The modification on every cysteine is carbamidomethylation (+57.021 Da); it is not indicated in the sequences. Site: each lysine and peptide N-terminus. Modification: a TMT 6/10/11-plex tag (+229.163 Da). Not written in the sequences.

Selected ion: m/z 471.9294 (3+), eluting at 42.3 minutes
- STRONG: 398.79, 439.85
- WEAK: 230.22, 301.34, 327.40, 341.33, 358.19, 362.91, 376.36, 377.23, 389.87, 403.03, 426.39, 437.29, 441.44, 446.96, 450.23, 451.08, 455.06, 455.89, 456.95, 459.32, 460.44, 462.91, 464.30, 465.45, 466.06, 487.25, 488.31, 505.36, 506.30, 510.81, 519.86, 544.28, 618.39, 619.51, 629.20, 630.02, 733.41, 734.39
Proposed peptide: QEGHDLEK 0.99
Mods: only the fixed ones
Elemental formula: C55[13C]8H102N14[15N]2O20
Calculated monoisotopic mass: 1412.7665 Da
Precursor mass error: -0.1 ppm
Matched intensity: 45%
Bonds covered: 6 of 7
Protein's organism: Paratrimastix pyriformis
Neutral mass: 1412.766 Da
Peak assignments: 376.36: y1 +K, 505.36: y2 +E, 618.39: y3 +L, 733.41: y4 +D, 464.30: y6++ +GH, 544.28: b3 +QEG, 341.33: b4++ +H, 398.79: b5++ +D, 389.87: b5-H2O++, 455.06: b6++ or y6-H2O++, 466.06: prec-H2O+++, 377.23: y1 M+1, 506.30: y2 M+1, 619.51: y3 M+1, 734.39: y4 M+1

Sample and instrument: The analysed material came from Paratrimastix pyriformis. Recorded for this sample: material: cells; tmt channels: differential centrifugation subcellular fractions (LOPIT). Digestion was done with trypsin. Instrument and fragmentation method: Orbitrap Fusion, CID. Fragments were measured at unit resolution, so match them within 0.5 m/z.